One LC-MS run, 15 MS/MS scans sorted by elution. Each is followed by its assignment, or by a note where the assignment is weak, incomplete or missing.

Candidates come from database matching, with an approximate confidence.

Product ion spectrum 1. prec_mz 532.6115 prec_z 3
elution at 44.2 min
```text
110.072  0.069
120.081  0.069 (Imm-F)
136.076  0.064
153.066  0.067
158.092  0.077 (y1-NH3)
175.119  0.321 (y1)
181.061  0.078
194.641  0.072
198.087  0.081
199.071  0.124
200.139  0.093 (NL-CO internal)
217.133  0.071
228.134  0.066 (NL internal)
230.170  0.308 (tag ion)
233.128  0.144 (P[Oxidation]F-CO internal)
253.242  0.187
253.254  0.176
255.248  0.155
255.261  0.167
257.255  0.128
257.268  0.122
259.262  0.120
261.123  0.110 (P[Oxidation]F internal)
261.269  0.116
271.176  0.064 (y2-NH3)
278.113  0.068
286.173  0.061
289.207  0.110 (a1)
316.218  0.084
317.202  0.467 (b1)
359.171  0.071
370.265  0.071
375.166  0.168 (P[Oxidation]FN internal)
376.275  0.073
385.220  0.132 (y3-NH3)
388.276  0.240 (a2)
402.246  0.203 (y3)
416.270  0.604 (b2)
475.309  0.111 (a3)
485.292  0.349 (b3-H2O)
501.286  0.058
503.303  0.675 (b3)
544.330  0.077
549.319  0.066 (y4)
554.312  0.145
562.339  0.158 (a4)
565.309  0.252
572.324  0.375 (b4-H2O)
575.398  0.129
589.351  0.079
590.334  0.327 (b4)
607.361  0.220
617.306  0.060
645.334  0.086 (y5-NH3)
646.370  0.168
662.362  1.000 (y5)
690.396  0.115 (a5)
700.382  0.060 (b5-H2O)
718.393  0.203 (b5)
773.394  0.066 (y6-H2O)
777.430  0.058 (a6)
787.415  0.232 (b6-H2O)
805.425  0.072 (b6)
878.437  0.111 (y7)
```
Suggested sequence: [TMT6plex]-SVSSQSEP[Oxidation]FNLR - 0.70
Neutral mass: 1594.813 Da

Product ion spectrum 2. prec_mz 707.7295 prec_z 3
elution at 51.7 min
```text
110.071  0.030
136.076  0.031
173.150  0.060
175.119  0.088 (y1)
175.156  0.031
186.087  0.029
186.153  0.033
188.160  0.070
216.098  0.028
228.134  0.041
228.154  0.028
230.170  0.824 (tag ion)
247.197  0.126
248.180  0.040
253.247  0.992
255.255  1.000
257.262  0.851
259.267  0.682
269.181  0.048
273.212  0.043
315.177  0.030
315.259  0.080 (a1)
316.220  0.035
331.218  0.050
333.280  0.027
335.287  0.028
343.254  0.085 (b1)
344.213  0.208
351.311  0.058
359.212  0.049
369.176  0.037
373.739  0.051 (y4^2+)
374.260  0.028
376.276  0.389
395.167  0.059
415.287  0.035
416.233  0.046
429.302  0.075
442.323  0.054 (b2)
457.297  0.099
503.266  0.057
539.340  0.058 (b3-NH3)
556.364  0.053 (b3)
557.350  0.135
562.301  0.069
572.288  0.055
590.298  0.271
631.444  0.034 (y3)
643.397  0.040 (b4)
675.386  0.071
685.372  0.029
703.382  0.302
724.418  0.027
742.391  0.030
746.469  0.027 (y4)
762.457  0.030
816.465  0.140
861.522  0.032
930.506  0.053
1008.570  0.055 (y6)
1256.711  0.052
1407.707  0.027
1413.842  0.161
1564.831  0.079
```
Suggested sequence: [TMT6plex]-IVNSQGN[Deamidated]AVFDDK[TMT6plex]VR - 0.25 / [TMT6plex]-IVN[Deamidated]SQGNAVFDDK[TMT6plex]VR - 0.25 / [TMT6plex]-IVNSQGNAVFDDK[TMT6plex]VR isolated at M+1 - 0.20 / [TMT6plex]-IVNSQ[Deamidated]GNAVFDDK[TMT6plex]VR - 0.10
Neutral mass: 2120.167 Da

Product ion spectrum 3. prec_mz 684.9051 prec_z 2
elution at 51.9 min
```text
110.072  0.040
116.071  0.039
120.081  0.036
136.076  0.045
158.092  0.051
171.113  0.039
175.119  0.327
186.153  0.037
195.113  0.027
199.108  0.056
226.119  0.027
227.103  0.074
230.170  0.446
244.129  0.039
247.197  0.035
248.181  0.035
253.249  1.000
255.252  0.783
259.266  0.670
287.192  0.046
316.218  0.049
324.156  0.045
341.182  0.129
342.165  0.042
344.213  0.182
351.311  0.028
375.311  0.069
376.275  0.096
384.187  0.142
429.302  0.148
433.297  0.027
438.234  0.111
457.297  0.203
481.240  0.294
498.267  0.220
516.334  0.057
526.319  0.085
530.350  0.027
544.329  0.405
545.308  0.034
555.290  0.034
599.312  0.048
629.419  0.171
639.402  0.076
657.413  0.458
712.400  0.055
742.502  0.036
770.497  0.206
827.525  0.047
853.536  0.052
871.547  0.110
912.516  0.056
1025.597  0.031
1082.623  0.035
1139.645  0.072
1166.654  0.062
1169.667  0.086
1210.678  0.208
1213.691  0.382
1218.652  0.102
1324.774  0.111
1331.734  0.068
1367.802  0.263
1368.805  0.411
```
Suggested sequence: unknown
Neutral mass: 1367.796 Da

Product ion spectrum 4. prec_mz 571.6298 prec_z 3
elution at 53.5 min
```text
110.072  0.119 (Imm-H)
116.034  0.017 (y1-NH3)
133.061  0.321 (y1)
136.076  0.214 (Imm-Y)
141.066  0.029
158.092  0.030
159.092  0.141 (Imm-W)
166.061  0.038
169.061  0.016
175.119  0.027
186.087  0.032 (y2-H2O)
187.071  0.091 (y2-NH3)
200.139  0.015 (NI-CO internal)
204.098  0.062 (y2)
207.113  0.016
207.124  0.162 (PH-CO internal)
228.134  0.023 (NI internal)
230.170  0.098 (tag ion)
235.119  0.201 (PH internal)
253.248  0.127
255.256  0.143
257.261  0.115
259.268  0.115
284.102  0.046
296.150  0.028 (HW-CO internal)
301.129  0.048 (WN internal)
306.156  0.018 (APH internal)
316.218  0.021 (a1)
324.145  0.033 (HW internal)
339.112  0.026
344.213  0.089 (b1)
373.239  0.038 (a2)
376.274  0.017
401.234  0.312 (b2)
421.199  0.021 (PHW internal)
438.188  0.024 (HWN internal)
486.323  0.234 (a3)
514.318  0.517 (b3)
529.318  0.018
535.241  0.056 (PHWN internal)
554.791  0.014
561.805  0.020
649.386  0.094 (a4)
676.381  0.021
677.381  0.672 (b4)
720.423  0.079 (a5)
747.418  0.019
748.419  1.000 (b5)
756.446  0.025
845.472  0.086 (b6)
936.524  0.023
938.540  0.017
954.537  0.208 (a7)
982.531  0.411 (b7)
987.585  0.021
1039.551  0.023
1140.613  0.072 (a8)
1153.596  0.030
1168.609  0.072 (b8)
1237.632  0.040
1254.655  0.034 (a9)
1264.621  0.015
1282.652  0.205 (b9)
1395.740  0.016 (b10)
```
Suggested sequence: [TMT6plex]-NGIYAPHWNINAN - 0.99
Precursor mass error: +2.5 ppm | Neutral mass: 1711.868 Da | Specificity: one end was not made by the enzyme | Residues the ladder does not order: none

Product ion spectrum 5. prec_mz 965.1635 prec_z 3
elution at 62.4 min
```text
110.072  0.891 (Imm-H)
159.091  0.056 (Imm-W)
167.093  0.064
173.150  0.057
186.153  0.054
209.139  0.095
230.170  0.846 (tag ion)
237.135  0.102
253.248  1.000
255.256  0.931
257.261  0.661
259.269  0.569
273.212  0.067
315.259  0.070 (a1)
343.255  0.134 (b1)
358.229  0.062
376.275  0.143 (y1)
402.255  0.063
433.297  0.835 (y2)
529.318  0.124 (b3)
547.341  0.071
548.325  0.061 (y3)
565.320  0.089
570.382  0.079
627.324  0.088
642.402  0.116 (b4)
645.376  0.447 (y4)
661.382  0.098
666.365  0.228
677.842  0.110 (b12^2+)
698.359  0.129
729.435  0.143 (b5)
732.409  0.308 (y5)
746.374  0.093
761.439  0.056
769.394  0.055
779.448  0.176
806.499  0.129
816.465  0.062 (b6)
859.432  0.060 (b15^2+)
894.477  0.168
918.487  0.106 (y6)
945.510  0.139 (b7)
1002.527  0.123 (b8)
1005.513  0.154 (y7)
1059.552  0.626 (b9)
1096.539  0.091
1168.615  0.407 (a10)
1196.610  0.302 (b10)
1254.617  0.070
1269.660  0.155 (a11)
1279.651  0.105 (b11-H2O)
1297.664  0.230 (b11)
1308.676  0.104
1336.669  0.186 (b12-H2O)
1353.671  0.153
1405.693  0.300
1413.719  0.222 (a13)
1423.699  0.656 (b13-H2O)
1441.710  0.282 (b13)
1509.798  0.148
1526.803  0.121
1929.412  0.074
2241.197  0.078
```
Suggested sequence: [TMT6plex]-IGELSSEGGHTGSIYAVSWSPDGK[TMT6plex] isolated at M+1 - 0.99
Neutral mass: 2892.469 Da (M+1 peak) | Residues the ladder does not order: G2-E3, I14-Y15, A16-V17

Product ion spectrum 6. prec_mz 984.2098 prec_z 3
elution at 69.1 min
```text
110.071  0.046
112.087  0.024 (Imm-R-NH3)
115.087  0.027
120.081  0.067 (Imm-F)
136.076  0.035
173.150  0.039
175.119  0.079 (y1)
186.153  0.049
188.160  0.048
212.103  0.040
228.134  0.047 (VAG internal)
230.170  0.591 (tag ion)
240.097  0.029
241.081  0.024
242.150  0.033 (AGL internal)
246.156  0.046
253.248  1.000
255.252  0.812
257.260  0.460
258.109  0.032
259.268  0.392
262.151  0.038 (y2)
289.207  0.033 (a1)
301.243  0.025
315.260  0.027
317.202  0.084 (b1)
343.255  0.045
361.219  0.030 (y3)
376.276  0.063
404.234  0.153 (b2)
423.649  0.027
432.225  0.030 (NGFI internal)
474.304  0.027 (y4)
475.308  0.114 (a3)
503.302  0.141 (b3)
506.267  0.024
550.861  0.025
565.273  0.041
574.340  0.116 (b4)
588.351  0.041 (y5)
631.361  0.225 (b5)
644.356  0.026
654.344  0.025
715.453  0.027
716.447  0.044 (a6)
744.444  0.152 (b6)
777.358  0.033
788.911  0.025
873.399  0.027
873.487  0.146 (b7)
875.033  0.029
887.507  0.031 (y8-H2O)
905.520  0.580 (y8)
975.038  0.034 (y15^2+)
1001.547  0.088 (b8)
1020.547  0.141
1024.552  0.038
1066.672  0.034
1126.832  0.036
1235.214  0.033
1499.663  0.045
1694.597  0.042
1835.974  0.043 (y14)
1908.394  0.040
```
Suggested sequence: [TMT6plex]-SSVAGLEQISENEK[TMT6plex]NGFINLVSR isolated at M+1 - 0.55 / [TMT6plex]-SSVAGLEQISENEK[TMT6plex]N[Deamidated]GFINLVSR - 0.45
Neutral mass: 2949.608 Da (M+1 peak)

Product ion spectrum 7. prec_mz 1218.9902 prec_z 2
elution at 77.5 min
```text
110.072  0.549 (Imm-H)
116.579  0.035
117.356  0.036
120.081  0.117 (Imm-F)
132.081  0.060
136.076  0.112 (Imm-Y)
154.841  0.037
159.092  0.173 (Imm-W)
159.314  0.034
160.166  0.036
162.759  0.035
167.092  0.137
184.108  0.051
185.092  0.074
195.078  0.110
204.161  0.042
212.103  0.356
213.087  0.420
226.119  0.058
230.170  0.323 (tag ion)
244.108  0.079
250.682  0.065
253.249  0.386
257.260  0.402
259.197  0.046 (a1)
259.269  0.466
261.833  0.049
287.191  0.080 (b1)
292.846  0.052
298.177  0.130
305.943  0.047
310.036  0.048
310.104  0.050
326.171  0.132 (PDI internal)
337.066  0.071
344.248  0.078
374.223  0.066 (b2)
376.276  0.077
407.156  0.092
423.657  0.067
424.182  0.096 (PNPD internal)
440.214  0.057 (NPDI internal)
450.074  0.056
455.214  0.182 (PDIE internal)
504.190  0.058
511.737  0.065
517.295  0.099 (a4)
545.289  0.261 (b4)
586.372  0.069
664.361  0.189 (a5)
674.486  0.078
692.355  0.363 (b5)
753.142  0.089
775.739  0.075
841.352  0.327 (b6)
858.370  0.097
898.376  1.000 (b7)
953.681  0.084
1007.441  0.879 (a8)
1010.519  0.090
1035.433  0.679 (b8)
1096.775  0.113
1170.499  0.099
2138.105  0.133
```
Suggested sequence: [+229.1629]-GSGNFC[+45.9877]GHYPNPDIEYGWC[+45.9877] - 0.35
Neutral mass: 2435.966 Da

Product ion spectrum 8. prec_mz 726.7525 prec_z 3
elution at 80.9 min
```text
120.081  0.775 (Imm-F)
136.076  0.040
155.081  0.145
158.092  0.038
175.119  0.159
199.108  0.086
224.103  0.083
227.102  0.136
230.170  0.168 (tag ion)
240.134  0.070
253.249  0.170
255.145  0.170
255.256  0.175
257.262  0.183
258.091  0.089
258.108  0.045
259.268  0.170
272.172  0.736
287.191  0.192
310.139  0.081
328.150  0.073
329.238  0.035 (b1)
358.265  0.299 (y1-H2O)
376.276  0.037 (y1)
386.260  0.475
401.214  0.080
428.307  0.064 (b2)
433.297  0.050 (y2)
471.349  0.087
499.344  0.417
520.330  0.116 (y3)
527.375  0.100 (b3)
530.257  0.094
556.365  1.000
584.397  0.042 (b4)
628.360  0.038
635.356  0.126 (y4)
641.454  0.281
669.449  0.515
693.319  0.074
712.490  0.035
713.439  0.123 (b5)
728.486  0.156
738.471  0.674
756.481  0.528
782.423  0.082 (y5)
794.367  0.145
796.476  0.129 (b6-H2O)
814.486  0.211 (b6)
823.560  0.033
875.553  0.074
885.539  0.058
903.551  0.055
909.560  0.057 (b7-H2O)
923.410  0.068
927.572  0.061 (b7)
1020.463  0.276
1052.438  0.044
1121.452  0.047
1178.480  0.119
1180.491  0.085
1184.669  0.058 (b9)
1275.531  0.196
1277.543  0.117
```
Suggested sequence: [TMT6plex]-VVVGETLQEIVFN[Deamidated]SGK[TMT6plex] - 0.99
Precursor mass error: +0.3 ppm | Neutral mass: 2177.236 Da | Residues the ladder does not order: Q8-E9, I10-V11

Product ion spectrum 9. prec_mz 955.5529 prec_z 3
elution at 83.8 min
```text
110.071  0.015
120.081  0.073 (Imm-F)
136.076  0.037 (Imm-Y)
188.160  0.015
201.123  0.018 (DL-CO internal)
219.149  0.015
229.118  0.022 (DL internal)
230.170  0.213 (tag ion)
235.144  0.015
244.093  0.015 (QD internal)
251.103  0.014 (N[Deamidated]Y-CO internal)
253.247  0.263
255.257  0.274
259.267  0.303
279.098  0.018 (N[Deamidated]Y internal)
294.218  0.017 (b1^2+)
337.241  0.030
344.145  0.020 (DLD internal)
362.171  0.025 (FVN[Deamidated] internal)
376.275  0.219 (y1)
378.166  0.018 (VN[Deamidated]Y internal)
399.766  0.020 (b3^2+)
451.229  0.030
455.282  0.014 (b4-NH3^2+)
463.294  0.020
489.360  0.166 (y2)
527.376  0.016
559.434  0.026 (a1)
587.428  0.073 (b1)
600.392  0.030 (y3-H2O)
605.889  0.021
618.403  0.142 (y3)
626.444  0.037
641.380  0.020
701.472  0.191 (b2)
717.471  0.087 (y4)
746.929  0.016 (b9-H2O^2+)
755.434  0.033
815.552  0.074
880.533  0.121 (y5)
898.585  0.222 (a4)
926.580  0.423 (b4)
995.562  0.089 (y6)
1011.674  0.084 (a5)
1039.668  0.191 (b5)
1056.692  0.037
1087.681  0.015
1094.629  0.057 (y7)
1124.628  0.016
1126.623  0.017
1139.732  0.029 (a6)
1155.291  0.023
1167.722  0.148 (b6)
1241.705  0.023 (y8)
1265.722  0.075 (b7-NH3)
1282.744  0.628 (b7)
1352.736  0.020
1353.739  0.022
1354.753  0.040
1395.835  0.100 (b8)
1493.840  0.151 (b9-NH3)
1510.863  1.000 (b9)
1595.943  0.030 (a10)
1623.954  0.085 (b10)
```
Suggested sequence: [TMT6plex]-K[TMT6plex]NPQLQDLDIFVN[Deamidated]YVEIK[TMT6plex] - 0.99
Precursor mass error: +2.3 ppm | Neutral mass: 2863.637 Da | Residues the ladder does not order: none

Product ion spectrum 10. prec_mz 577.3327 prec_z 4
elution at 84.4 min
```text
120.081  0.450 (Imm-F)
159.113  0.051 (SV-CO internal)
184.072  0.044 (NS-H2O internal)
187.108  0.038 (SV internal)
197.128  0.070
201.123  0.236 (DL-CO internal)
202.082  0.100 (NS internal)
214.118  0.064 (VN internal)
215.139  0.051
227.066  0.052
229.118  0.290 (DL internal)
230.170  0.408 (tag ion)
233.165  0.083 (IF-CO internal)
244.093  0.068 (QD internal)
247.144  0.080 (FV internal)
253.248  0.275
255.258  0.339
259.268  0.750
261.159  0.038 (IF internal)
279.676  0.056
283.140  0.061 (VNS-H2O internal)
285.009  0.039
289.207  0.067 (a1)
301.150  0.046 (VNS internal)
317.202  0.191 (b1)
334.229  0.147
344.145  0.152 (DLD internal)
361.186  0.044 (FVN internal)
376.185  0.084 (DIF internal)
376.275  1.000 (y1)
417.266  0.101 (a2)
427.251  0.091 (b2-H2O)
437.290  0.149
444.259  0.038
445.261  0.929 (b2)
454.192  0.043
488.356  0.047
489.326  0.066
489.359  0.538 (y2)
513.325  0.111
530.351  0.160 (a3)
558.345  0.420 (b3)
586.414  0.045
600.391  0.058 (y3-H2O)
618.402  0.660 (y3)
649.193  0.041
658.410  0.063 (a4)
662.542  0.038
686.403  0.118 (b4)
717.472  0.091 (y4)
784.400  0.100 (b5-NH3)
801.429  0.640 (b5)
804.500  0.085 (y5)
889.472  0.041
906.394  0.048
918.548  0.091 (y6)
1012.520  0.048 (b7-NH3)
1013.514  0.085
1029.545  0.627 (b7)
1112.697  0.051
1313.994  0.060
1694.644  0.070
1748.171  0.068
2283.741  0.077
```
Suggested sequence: [TMT6plex]-SQLQDLDIFVNSVEIK[TMT6plex] - 0.99
Precursor mass error: +3.5 ppm | Neutral mass: 2305.302 Da | Specificity: one end was not made by the enzyme | Residues the ladder does not order: L6-D7, I8-V10

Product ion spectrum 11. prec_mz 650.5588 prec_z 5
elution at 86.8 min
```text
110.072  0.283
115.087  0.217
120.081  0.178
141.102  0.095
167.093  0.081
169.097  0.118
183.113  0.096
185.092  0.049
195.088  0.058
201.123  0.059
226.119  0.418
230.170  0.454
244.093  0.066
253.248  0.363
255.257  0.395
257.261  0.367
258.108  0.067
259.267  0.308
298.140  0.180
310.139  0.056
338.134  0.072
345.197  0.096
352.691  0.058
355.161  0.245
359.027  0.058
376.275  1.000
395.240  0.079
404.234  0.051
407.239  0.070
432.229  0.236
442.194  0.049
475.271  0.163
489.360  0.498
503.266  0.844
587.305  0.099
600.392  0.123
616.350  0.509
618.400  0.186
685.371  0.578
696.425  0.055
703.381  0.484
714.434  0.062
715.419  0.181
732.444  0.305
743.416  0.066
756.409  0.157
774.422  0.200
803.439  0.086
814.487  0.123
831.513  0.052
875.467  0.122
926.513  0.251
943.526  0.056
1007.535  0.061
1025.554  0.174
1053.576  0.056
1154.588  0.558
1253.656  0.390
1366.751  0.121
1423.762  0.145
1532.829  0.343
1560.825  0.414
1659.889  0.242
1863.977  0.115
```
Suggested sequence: no reliable match
Neutral mass: 3247.758 Da

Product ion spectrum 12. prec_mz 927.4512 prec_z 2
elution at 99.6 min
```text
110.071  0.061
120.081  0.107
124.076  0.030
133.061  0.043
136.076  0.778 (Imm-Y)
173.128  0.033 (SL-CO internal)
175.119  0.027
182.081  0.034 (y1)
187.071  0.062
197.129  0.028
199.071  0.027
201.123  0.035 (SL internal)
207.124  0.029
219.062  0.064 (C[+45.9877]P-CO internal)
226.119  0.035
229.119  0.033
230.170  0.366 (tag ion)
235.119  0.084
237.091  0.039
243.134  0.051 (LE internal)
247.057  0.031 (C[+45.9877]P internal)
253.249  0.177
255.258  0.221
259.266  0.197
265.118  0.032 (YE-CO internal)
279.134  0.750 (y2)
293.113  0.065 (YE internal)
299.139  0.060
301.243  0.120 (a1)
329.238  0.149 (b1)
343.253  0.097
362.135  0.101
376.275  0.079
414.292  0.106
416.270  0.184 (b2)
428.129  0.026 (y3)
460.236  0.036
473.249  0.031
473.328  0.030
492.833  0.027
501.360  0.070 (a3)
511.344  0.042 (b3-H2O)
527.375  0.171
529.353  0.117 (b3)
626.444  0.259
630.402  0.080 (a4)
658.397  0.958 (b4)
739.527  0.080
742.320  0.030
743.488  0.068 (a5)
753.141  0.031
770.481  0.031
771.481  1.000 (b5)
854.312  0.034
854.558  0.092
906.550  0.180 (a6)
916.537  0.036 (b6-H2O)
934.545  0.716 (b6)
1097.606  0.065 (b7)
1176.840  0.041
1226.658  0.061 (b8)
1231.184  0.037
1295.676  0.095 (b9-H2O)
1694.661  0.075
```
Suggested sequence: [+229.1629]-VSLELYYESLC[+45.9877]PY - 0.90
Neutral mass: 1852.888 Da

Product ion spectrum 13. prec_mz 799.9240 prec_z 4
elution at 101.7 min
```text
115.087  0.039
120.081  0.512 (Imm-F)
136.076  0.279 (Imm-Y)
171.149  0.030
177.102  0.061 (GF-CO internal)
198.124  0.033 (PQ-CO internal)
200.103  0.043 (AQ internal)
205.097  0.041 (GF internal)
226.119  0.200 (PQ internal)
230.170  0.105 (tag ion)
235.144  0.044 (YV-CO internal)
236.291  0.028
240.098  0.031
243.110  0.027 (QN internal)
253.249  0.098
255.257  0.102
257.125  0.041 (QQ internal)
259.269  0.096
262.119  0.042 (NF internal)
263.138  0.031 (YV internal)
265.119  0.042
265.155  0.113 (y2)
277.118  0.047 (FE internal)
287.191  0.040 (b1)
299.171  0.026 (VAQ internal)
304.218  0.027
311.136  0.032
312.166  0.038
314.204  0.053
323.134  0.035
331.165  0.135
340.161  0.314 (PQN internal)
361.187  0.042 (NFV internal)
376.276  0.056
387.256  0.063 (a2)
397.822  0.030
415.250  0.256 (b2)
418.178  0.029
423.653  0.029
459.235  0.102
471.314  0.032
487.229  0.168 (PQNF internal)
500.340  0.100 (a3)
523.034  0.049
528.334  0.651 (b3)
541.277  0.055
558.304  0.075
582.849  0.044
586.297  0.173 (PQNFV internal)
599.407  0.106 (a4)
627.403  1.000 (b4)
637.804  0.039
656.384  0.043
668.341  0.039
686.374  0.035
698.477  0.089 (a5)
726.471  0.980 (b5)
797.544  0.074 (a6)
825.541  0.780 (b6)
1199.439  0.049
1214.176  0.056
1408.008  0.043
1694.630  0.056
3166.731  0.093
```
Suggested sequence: [TMT6plex]-GQLVVVPQNFVVAQQAGNEEGFEYVVF - 0.90
Precursor mass error: +7.0 ppm | Neutral mass: 3195.667 Da | Specificity: one end was not made by the enzyme | Residues the ladder does not order: P7-V25, V26-F27

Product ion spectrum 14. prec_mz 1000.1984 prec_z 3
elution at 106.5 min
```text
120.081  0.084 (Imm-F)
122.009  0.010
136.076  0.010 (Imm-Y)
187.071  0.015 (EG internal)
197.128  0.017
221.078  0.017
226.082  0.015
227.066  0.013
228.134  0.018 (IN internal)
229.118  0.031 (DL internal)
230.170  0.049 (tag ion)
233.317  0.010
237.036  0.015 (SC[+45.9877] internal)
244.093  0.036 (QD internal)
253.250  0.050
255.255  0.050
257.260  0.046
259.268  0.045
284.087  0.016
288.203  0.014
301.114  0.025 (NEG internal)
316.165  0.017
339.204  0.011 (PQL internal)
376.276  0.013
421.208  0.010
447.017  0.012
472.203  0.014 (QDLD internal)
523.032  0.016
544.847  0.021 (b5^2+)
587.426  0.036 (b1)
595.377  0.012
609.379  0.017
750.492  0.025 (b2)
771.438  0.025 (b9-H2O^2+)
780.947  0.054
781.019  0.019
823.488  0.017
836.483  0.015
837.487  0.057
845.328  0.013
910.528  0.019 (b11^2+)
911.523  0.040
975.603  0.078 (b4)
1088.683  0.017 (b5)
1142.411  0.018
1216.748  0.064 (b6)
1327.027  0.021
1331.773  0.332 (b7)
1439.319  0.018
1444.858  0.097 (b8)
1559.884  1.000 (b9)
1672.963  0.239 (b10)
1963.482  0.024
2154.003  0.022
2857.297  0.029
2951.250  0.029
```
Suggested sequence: [+229.1629]-K[+229.1629]YPQLQDLDLFVSC[+45.9877]VEINEGAL - 0.90
Neutral mass: 2997.573 Da

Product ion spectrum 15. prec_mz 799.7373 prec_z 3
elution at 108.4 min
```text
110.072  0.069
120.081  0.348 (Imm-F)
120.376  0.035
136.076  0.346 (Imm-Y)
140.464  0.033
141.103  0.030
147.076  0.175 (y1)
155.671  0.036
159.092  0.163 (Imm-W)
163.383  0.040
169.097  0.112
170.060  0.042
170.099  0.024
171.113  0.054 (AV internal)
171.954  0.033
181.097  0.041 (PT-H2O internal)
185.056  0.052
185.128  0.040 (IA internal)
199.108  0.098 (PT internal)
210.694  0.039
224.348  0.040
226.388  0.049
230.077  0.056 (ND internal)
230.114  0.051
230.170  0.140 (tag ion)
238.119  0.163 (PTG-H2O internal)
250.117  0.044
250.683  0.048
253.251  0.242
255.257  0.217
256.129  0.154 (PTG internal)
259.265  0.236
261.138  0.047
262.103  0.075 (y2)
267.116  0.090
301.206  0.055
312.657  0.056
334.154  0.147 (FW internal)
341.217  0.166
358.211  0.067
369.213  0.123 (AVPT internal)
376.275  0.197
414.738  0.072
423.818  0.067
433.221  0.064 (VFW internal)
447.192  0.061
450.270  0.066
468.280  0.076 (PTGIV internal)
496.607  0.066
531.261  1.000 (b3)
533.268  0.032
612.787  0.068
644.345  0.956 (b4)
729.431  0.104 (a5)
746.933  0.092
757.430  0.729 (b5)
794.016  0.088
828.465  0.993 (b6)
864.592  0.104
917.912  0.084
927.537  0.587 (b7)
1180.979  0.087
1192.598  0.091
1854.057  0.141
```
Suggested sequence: [TMT6plex]-EGDIIAVPTGIVFWMYNDQ - 0.90
Precursor mass error: -1.0 ppm | Neutral mass: 2396.190 Da | Specificity: one end was not made by the enzyme | Residues the ladder does not order: E1-D3, P8-N17

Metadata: The biological source of the sample is Lathyrus oleraceus subsp. oleraceus. Protein isolate from pea seeds, TMT labelling, fractionation into 8 fractions per plex, LC-MS/MS on Q Exactive. Experimental condition: material: seed protein isolate. Cleavage enzyme: trypsin. Run on Q Exactive.